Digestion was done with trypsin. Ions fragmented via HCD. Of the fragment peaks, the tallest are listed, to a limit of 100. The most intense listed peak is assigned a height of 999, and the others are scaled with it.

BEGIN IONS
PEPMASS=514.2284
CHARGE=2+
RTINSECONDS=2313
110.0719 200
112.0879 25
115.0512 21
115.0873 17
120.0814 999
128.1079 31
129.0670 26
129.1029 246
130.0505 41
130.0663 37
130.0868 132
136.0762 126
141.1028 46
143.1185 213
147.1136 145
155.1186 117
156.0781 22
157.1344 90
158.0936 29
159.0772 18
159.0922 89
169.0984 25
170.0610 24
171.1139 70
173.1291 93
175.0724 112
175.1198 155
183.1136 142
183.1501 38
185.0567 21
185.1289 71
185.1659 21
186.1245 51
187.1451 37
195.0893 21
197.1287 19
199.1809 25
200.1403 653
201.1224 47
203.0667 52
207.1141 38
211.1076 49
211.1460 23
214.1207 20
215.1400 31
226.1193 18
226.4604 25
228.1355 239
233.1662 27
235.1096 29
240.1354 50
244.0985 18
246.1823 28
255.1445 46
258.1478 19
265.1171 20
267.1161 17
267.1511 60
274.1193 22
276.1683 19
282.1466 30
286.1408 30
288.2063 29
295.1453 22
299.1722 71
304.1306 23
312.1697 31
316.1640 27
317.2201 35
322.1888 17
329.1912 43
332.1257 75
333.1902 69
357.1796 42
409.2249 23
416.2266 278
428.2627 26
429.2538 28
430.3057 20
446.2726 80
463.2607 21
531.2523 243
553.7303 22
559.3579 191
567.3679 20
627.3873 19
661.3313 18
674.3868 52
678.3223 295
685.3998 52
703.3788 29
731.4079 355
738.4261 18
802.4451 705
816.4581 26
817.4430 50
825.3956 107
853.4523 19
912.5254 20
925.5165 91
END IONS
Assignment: DSFFDSGPR
Estimated probability: 99%
Formula: C45H62N12O16
Monoisotopic mass: 1026.4407 Da
Precursor mass error: +1.5 ppm
Matched intensity: 30%
Cleavages seen: 6 of 8
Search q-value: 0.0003
Marked peaks: [(112.09, "Imm-R-NH3"), (120.08, "Imm-F"), (158.09, "y_1-NH3"), (175.07, "a_2"), (175.12, "y_1"), (185.06, "b_2-H2O"), (203.07, "b_2"), (255.14, "y_2-NH3"), (312.17, "y_3-NH3"), (329.19, "y_3"), (332.13, "b_3-H2O"), (416.23, "y_4"), (531.25, "y_5"), (678.32, "y_6"), (825.40, "y_7")]